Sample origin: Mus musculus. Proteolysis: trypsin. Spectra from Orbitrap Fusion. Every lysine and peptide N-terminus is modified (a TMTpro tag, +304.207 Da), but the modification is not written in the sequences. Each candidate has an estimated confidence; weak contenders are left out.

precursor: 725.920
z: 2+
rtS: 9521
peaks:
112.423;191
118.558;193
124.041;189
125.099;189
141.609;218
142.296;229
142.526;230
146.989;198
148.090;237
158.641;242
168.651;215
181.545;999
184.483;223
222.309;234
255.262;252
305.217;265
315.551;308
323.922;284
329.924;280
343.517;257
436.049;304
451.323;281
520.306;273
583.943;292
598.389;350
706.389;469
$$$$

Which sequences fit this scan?
SGAWFFK (confidence 0.99)

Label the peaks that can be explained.
305.22 intact tag
451.32 y(1)
520.31 b(3)
598.39 y(2)
706.39 b(4)

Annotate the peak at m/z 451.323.
The ion y(1) accounts for m/z 451.323: the last residue (K), charge 1+.